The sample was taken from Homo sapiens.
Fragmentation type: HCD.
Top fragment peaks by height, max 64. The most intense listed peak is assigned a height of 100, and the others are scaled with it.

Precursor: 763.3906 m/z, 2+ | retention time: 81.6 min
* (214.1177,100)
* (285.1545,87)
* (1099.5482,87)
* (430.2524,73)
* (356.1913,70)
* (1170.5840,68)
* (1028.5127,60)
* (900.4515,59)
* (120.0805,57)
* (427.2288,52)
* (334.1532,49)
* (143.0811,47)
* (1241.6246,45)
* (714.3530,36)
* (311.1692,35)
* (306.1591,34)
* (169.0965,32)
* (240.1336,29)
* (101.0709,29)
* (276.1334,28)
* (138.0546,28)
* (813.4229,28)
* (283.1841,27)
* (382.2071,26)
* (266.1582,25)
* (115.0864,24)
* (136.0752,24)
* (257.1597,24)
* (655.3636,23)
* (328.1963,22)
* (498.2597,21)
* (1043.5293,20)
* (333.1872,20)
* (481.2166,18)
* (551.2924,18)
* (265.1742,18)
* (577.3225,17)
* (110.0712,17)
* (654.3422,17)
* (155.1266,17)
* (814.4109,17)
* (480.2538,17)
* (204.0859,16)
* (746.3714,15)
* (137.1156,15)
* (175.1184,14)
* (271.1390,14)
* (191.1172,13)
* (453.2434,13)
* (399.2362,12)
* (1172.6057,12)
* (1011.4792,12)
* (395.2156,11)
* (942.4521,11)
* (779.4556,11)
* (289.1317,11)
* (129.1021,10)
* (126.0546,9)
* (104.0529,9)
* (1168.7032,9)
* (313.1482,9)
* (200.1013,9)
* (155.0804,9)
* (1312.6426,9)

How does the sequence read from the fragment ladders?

Precursor m/z 763.3906, charge 2+, neutral mass 1524.767 Da.

Series: y; read from: C-terminus; start: water plus a proton (19.018):
y1 175.1184: +156.1006 = R
y3 333.1872: +158.0688 = possibly A + S, or G + T (order not shown)
y4 480.2538: +147.0666 = F
y5 551.2924: +71.0386 = A
y6 714.3530: +163.0606 = Y
y7 813.4229: +99.0699 = V
y8 900.4515: +87.0286 = S
y9 1028.5127: +128.0612 = Q
y10 1099.5482: +71.0355 = A
y11 1170.5840: +71.0358 = A
y12 1241.6246: +71.0406 = A
What is left from the last y ion to MH+: 284.15 = possibly Q + R (order not shown)

b series | from N-terminus | start H+ (1.007):
b2 143.0811: +142.0738 = maybe A + A
b3 214.1177: +71.0366 = A
b4 285.1545: +71.0368 = A
b5 356.1913: +71.0368 = A
b6 427.2288: +71.0375 = A
b7 498.2597: +71.0309 = A

Reading, N- to C-terminus: <142.0738>AAAAAQSVYAF<158.0688>R (unresolved stretches are given as masses).

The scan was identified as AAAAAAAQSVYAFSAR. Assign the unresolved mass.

142.0738 = AA (calculated 142.074)
158.0688 = SA (calculated 158.069)
Total: 1524.768 Da calculated, 1524.767 Da from the precursor.

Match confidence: high, 99%
Assignments: imm(Q) = 101.07, a2 = 115.09, imm(F) = 120.08, imm(Y) = 136.08, b2 = 143.08, y1 = 175.12, internal AQ = 200.10, b3 = 214.12, a4 = 257.16, internal AAQ = 271.14, b4 = 285.15, a5 = 328.20, y3 = 333.19, b5 = 356.19, a6 = 399.24, b6 = 427.23, y4 = 480.25, b7 = 498.26, y5 = 551.29, y6 = 714.35, y7 = 813.42, y8 = 900.45, y9-NH3 = 1011.48, y9 = 1028.51, y10 = 1099.55, y11 = 1170.58, y12 = 1241.62